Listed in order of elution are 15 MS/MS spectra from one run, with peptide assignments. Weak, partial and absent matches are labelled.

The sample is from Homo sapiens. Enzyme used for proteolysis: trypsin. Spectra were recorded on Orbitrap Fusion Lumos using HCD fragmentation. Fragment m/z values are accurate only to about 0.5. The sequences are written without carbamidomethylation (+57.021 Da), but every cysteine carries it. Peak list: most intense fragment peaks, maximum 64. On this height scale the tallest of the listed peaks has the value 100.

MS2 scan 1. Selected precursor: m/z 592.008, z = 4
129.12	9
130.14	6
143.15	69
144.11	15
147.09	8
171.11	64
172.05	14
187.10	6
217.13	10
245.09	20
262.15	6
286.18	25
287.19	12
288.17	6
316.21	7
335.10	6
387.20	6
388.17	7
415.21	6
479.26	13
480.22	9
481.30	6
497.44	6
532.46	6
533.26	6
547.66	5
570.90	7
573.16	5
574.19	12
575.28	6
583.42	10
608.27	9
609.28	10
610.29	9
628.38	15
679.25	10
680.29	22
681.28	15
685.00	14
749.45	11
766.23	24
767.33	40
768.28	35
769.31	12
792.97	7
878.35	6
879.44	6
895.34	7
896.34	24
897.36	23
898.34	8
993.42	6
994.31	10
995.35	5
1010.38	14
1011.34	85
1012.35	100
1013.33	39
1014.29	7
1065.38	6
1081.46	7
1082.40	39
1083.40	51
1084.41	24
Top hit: GKDSYETSQ[Deamidated]LDDQ[Deamidated]SAETHSHK
Match confidence: 0.80
Runners-up: none of these (0.20)
Observed mass: 2364.003 Da
Peak labels: 896.34 -> y8; 680.29 -> b6; 628.38 -> y11++; 685.00 -> y12++; 749.45 -> y13++; 609.28 -> y5; 129.12 -> y1-H2O; 147.09 -> y1; 792.97 -> y14++; 570.90 -> y10++; 388.17 -> b4; 1081.46 -> y19-H2O++; 878.35 -> y8-H2O

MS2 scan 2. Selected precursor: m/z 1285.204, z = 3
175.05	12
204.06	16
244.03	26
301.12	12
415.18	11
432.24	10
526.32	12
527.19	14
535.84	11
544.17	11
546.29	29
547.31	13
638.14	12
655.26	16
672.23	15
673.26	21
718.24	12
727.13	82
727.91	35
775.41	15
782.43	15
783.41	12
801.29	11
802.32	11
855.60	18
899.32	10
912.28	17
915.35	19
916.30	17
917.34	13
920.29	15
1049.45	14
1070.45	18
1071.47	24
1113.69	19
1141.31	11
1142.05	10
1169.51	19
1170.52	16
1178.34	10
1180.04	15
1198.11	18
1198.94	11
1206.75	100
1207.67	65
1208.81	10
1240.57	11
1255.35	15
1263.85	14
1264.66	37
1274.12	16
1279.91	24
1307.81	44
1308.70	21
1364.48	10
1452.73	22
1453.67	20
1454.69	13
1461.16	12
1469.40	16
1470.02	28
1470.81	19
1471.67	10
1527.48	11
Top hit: DQGNQ[Deamidated]EQDPNISN[Deamidated]GEEEEEKEPGEVGTHNDNQER
Match confidence: 0.85
Runners-up: DQGNQ[Deamidated]EQDPNISNGEEEEEKEPGEVGTHNDNQER isolated at M+1 (0.10); DQGN[Deamidated]QEQDPNISN[Deamidated]GEEEEEKEPGEVGTHNDNQER (0.05)
Molecular formula: C151H229N47O72
From protein: SPARC-like protein 1 (SPARCL1, Q14515)
Residues: 187-220
Taxon: Homo sapiens
Observed mass: 3852.590 Da
Peak labels for the first candidate: 1206.75 -> y21++; 727.13 -> y13++; 1307.81 -> y23++; 546.29 -> y4; 1470.02 -> y26++; 244.03 -> b2; 1452.73 -> y13; 673.26 -> b6; 1453.67 -> y13 isotope; 1169.51 -> y10; 1113.69 -> y19++; 855.60 -> y15++; 1070.45 -> y9; 912.28 -> y7; 655.26 -> b6-H2O; 1170.52 -> y10 isotope; 775.41 -> y6; 1049.45 -> y18++; 527.19 -> b5-NH3; 547.31 -> y4 isotope; 175.05 -> y1; 301.12 -> b3; 415.18 -> b4; 544.17 -> b5; 1240.57 -> b11; 1527.48 -> y27++; 801.29 -> b7; 535.84 -> y9++; 1364.48 -> y24++; 432.24 -> y3; 1178.34 -> y20++ or b32-H2O+++; 899.32 -> b8-NH3

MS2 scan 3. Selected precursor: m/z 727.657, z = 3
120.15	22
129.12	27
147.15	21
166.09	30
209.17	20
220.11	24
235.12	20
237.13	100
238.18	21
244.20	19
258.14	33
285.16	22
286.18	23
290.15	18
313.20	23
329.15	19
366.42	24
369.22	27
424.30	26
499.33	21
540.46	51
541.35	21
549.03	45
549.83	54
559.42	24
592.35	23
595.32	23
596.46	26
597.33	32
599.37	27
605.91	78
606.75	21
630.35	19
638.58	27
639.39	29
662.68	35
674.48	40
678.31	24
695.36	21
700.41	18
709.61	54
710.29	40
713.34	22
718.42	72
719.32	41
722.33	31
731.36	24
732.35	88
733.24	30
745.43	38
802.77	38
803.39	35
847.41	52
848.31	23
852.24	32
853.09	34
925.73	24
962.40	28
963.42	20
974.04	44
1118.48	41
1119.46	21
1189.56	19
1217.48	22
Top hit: GDGTFVDAAASAGVDDPHQ[Deamidated]HGR
Match confidence: 0.95
Molecular formula: C90H133N29O35
From protein: Cartilage acidic protein 1 (CRTAC1, Q9NQ79)
Residues: 272-293
Taxon: Homo sapiens
Observed mass: 2179.949 Da
Peak labels: 732.35 -> y6; 709.61 -> y14++; 847.41 -> y7; 1118.48 -> y10; 674.48 -> y13++; 802.77 -> y16++; 745.43 -> y15++; 852.24 -> y17++; 733.24 -> y6 isotope; 962.40 -> y8; 369.22 -> y3; 424.30 -> y7++; 925.73 -> y18++; 313.20 -> b4-H2O; 595.32 -> y11++; 848.31 -> y7 isotope; 120.15 -> Imm-F; 1119.46 -> y10 isotope; 963.42 -> y8 isotope; 1189.56 -> y11

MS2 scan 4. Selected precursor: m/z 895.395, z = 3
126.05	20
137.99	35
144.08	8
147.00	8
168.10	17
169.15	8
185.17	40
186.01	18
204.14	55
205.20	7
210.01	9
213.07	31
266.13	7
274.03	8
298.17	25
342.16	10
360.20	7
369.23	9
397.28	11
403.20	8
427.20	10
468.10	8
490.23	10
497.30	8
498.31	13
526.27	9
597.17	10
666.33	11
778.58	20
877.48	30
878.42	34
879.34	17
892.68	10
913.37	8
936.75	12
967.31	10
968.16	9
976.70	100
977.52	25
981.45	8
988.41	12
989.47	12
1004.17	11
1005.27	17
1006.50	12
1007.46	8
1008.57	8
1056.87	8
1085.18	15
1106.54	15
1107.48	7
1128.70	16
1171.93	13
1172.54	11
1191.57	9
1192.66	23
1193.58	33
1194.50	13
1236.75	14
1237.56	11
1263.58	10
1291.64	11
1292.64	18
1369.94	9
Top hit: LVESSGCPALDCPESHQITLSHSC
Match confidence: 0.90
Molecular formula: C109H174N32O41S3
From protein: Protein kinase C-binding protein NELL2 (NELL2, Q99435)
Residues: 368-391
Taxon: Homo sapiens
Observed mass: 2683.163 Da
Peak labels: 976.70 -> y17++; 185.17 -> a2; 213.07 -> b2; 778.58 -> y13++; 1128.70 -> y20++; 1085.18 -> y19++; 1236.75 -> y22++; 498.31 -> b5-H2O; 1171.93 -> y21++; 490.23 -> y4; 892.68 -> y15++; 342.16 -> b3; 1056.87 -> y18++; 403.20 -> y3; 266.13 -> y2

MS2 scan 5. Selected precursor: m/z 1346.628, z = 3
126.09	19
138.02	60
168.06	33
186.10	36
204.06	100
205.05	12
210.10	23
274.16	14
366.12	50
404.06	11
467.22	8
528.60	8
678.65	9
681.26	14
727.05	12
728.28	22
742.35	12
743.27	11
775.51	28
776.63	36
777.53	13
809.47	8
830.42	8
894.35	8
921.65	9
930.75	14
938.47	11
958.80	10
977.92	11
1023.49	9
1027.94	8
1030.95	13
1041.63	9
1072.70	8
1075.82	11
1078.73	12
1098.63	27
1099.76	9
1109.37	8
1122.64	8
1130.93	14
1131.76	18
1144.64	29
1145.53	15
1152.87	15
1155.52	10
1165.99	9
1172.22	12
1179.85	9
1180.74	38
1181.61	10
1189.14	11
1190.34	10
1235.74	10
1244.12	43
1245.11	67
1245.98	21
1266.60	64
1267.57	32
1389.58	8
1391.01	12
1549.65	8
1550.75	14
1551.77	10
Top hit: SLPMDHPDSSQHGPPFEGQ[Deamidated]SQVQPPPSQEATPLQQEK isolated at M+1
Match confidence: 0.55
Runners-up: SLPMDHPDSSQHGPPFEGQSQVQPPPSQ[Deamidated]EATPLQQEK isolated at M+1 (0.25); none of these (0.20)
Observed mass: 4036.862 Da (M+1 peak)
Peak labels for the first candidate: 1180.74 -> b22++; 775.51 -> y14++; 681.26 -> b6; 1130.93 -> b21++; 930.75 -> b17++; 742.35 -> y6; 727.05 -> y13++; 404.06 -> y3; 958.80 -> b18++; 1235.74 -> b23-H2O++; 1023.49 -> b19++; 678.65 -> y12++; 830.42 -> b23+++ or y15-H2O++; 1549.65 -> y14; 1389.58 -> b13

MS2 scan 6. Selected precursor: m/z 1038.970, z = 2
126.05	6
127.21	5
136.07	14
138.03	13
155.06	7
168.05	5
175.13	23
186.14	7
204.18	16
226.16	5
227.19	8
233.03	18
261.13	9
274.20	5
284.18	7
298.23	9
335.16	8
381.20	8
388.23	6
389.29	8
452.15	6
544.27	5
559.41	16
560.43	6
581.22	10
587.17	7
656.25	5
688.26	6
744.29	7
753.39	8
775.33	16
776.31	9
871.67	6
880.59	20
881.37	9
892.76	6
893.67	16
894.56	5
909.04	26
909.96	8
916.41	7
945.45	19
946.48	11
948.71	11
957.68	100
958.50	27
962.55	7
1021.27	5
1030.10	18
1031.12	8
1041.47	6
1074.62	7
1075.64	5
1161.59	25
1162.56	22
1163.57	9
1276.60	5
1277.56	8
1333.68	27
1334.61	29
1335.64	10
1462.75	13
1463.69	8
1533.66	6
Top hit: YPGPQ[Deamidated]AEGDSEGLSQ[Deamidated]GLVDR
Match confidence: 0.95
Molecular formula: C87H133N23O36
From protein: Chromogranin-A (CHGA, P10645)
Residues: 194-213
Taxon: Homo sapiens
Observed mass: 2075.925 Da
Peak labels: 957.68 -> y19++; 1333.68 -> y13; 909.04 -> y18++; 1161.59 -> y11; 175.13 -> y1; 1162.56 -> y11 isotope; 880.59 -> y17++; 945.45 -> y9; 1030.10 -> parent-H2O++; 233.03 -> a2; 559.41 -> y5; 775.33 -> y7; 1462.75 -> y14; 946.48 -> y9 isotope; 948.71 -> y19-H2O++; 581.22 -> y11++; 261.13 -> b2; 776.31 -> y7 isotope; 1463.69 -> y14 isotope; 389.29 -> y3; 587.17 -> a6; 744.29 -> b7; 1074.62 -> y10; 916.41 -> b9; 688.26 -> y6; 560.43 -> y5 isotope; 1533.66 -> y15; 1075.64 -> y10 isotope; 1276.60 -> y12; 544.27 -> b5

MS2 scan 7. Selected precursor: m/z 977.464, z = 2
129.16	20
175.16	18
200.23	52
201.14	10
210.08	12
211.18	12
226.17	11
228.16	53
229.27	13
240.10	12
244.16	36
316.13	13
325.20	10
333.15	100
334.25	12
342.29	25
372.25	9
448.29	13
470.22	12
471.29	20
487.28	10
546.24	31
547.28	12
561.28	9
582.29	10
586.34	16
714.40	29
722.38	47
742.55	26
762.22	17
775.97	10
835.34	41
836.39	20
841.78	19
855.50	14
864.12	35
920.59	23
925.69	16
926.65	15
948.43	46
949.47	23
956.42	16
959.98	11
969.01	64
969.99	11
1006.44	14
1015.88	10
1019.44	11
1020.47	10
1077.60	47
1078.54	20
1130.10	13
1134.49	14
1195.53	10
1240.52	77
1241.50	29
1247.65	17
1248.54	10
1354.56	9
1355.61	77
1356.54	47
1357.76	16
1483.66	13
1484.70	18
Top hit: none found
Observed mass: 1952.913 Da

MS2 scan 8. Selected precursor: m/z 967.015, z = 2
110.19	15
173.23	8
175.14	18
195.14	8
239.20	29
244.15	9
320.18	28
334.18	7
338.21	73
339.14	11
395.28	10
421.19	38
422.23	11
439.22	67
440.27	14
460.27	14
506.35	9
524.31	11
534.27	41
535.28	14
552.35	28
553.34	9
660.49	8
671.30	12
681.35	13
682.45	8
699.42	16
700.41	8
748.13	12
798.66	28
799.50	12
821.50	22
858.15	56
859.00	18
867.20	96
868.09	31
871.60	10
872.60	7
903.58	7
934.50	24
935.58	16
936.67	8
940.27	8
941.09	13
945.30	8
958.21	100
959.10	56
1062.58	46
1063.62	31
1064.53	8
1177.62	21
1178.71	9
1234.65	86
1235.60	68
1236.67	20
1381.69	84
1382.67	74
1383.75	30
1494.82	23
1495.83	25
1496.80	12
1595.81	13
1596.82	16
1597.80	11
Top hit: unidentified
Observed mass: 1932.015 Da

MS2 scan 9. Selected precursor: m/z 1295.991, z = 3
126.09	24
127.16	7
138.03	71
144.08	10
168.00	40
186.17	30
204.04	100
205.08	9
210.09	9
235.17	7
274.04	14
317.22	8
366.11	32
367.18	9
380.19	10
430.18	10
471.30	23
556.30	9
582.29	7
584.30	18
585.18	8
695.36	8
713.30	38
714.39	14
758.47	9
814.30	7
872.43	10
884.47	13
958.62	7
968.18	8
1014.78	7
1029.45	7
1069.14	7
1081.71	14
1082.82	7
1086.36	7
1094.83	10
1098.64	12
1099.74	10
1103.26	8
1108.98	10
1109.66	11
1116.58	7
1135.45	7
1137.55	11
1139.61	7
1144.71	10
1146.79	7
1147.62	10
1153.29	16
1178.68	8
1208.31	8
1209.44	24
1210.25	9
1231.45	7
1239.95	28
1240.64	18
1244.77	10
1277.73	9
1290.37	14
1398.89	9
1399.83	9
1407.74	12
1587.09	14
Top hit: SFVHLEPMSHELPCGHTQTVQAHYILNGGTLLGLK isolated at M+1
Match confidence: 0.85
Runners-up: none of these (0.15)
Molecular formula: C173H270N48O50S2
From protein: Alpha-2-macroglobulin (A2M, P01023)
Residues: 457-491
Taxon: Homo sapiens
Observed mass: 3884.951 Da (M+1 peak)
Peak labels: 168.00 -> b3++; 713.30 -> b6; 1239.95 -> y23++; 1209.44 -> b33+++; 471.30 -> b4 or b8++; 584.30 -> b5; 714.39 -> b6 isotope; 1587.09 -> y29++; 1098.64 -> y11; 1407.74 -> b12; 1137.55 -> a10; 1099.74 -> y11 isotope; 1144.71 -> b20++; 872.43 -> y9; 430.18 -> y4; 380.19 -> y8++; 1398.89 -> y13; 556.30 -> a5; 758.47 -> y8; 1399.83 -> y13 isotope; 695.36 -> b6-H2O; 585.18 -> b5 isotope; 317.22 -> y3; 235.17 -> b2; 1135.45 -> b20-H2O++

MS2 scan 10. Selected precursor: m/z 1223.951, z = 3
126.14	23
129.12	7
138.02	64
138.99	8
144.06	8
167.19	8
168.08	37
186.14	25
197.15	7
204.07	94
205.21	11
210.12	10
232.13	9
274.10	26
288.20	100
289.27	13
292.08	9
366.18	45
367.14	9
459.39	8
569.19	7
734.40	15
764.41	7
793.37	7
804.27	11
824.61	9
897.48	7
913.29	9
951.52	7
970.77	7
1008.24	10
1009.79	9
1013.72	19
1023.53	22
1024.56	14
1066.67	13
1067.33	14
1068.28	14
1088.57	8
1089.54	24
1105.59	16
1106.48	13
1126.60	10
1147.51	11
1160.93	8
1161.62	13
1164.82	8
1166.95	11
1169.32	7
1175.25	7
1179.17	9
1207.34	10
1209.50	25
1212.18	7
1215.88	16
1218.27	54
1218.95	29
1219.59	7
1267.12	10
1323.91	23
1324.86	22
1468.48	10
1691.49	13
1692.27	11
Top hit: FKETTRPFSNECLGTTRPVVPIDSSDFALDIR isolated at M+1
Match confidence: 0.35
Runners-up: none of these (0.65)
Observed mass: 3668.831 Da (M+1 peak)
Peak labels: 288.20 -> y2; 1209.50 -> b21++; 1323.91 -> b23++; 1023.53 -> y9; 1013.72 -> b17++; 734.40 -> y6; 1024.56 -> y9 isotope; 1691.49 -> b30++; 1166.95 -> y21++; 1468.48 -> b26++; 1160.93 -> b20++; 569.19 -> y5-H2O

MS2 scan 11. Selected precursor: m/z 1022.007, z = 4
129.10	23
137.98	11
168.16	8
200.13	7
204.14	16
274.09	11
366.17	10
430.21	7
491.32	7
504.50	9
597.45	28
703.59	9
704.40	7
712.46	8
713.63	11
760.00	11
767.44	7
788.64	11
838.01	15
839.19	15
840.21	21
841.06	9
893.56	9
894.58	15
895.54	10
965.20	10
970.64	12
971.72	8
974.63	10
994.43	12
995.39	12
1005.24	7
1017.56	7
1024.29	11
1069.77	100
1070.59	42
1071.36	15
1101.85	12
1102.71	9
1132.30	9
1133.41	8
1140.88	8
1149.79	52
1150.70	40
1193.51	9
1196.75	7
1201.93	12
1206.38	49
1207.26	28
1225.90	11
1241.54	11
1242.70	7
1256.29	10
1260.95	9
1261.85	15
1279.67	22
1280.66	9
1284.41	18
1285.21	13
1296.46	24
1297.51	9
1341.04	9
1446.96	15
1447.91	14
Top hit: KAPDAGGCLHADPDLGVLCPTGCQLQEALLQ[Deamidated]QERPIR
Match confidence: 0.10
Runners-up: KAPDAGGCLHADPDLGVLCPTGCQLQEALLQQ[Deamidated]ERPIR (0.10); KAPDAGGCLHADPDLGVLCPTGCQLQ[Deamidated]EALLQQERPIR (0.10); KAPDAGGCLHADPDLGVLCPTGCQ[Deamidated]LQEALLQQERPIR (0.05); none of these (0.65)
The fragments leave the site open.
Observed mass: 4083.999 Da
Peak labels for the first candidate: 1069.77 -> y18++; 1149.79 -> y19++; 1206.38 -> y20++; 597.45 -> b12++ or b7; 1284.41 -> y22++; 1446.96 -> y25++; 894.58 -> b18++; 838.01 -> b17++; 1201.93 -> y32+++; 1101.85 -> b22++; 970.64 -> y16++; 788.64 -> b16++ or b23+++; 760.00 -> b15++; 713.63 -> y18+++; 974.63 -> b19++; 504.50 -> b10++; 1193.51 -> b12; 703.59 -> b14++; 1341.04 -> y23++; 1017.56 -> parent-H2O++++; 200.13 -> b2

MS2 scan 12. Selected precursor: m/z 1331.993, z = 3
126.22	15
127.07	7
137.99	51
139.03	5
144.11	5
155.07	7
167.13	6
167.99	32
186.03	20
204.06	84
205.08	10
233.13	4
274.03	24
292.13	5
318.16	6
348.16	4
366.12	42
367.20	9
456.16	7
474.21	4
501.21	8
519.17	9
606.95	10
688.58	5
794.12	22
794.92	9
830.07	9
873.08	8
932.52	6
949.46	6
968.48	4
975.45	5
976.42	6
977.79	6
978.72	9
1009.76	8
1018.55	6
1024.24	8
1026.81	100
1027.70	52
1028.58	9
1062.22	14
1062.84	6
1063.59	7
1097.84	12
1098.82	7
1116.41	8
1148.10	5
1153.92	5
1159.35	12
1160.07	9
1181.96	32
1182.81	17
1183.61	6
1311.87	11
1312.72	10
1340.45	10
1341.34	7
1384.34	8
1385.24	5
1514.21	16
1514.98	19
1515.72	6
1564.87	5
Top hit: GPYSNPYSTPYSGPYPAAAPPLSAPN[Deamidated]YPTISRPLICR
Match confidence: 0.45
Runners-up: GPYSNPYSTPYSGPYPAAAPPLSAPNYPTISRPLICR isolated at M+1 (0.35); none of these (0.20)
From protein: Fibulin-5 (FBLN5, Q9UBX5)
Residues: 78-114
Taxon: Homo sapiens
Observed mass: 3992.957 Da
Peak labels for the first candidate: 1026.81 -> y18++; 1181.96 -> y22++; 167.99 -> y2++; 1514.21 -> y28++; 1159.35 -> y32+++ or b23-H2O++; 1097.84 -> y20++ or y9-H2O; 606.95 -> y10++; 978.72 -> y17++; 830.07 -> y14++; 519.17 -> b5; 1384.34 -> y26++; 501.21 -> b5-H2O; 155.07 -> b2; 1062.84 -> y19++; 977.79 -> y27+++; 949.46 -> b9-H2O; 688.58 -> y11++; 1564.87 -> y29++

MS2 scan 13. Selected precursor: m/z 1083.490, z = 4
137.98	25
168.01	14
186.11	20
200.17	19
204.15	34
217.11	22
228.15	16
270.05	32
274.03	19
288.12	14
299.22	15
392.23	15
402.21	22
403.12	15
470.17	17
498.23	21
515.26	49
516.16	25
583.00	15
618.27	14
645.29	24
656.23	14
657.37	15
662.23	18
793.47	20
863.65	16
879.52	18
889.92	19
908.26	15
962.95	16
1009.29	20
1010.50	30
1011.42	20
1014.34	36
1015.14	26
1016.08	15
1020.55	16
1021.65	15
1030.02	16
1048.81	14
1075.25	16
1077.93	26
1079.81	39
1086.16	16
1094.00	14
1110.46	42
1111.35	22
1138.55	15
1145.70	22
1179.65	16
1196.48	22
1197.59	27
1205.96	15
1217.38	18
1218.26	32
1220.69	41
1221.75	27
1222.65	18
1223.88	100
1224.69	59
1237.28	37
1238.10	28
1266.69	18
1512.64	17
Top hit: DTANLFPQ[Deamidated]TSLTLHMWPDTEGTFNVECLTTDHYTGGMK isolated at M+1
Match confidence: 0.55
Runners-up: DTAN[Deamidated]LFPQTSLTLHMWPDTEGTFNVECLTTDHYTGGMK isolated at M+1 (0.25); none of these (0.20)
Observed mass: 4329.931 Da (M+1 peak)
Peak labels for the first candidate: 1223.88 -> y32+++; 515.26 -> b5; 1110.46 -> y10; 1220.69 -> b22-H2O++; 1237.28 -> y22++; 1014.34 -> y26+++; 270.05 -> b3-H2O; 645.29 -> b6-NH3; 217.11 -> b2; 1111.35 -> y10 isotope; 402.21 -> b4; 498.23 -> b5-NH3; 793.47 -> y7; 662.23 -> b6; 1512.64 -> y13; 863.65 -> y15++; 1086.16 -> b19++; 392.23 -> y4; 656.23 -> y6; 288.12 -> b3

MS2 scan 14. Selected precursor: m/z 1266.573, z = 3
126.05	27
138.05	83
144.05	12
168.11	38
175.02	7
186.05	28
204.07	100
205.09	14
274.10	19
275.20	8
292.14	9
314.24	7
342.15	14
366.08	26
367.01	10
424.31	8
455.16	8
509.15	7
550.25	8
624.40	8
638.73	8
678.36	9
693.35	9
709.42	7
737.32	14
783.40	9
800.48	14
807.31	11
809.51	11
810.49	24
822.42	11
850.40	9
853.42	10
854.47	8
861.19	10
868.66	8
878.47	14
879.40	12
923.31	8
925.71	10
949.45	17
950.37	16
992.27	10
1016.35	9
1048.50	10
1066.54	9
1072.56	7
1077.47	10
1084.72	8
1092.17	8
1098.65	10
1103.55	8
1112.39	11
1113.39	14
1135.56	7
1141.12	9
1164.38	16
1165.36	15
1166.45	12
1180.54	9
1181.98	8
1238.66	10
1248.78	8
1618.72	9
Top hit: YFLAELLSEPN[Deamidated]QTENDALEPEDLSQAAEQDEMR isolated at M+1
Match confidence: 0.70
Runners-up: YFLAELLSEPNQ[Deamidated]TENDALEPEDLSQAAEQDEMR isolated at M+1 (0.20)
From protein: Somatostatin (SST, P61278)
Residues: 51-83
Taxon: Homo sapiens
Observed mass: 3796.697 Da (M+1 peak)
Peak labels for the first candidate: 949.45 -> y8; 1164.38 -> y10; 737.32 -> b6; 878.47 -> y7; 822.42 -> a7; 807.31 -> y6; 1048.50 -> b9-H2O; 1077.47 -> y9; 850.40 -> b7; 678.36 -> y5; 1066.54 -> b9; 1618.72 -> y14; 550.25 -> y4; 424.31 -> b3; 624.40 -> b5; 175.02 -> y1; 709.42 -> a6; 1135.56 -> a10

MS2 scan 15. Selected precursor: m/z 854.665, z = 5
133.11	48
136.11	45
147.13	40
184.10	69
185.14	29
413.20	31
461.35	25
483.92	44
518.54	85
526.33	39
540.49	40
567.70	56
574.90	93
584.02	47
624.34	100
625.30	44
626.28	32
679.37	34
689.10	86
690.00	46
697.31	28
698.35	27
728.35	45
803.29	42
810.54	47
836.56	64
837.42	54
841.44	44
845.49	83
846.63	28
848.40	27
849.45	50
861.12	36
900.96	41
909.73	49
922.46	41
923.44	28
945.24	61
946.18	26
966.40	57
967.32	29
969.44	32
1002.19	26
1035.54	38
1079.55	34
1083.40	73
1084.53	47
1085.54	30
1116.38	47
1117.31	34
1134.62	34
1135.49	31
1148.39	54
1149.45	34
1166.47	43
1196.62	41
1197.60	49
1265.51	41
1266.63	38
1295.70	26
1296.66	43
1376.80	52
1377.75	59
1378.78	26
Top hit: TIHLTMPQLVLQGSYDLQDLLAQAELPAILHTELNLQ[Deamidated]K
Match confidence: 0.60
Runners-up: TIHLTMPQLVLQGSYDLQDLLAQAELPAILHTELN[Deamidated]LQK (0.10); TIHLTMPQLVLQGSYDLQDLLAQAELPAILHTELNLQK isolated at M+1 (0.10); none of these (0.20)
Observed mass: 4268.289 Da
Peak labels for the first candidate: 624.34 -> b11++; 518.54 -> b9++; 1377.75 -> y12; 1116.38 -> y20++; 136.11 -> Imm-Y; 922.46 -> b8; 147.13 -> y1; 1035.54 -> b9; 1134.62 -> b10; 1135.49 -> b10 isotope; 697.31 -> b6; 923.44 -> b8 isotope; 1002.19 -> y18++; 1378.78 -> y12 isotope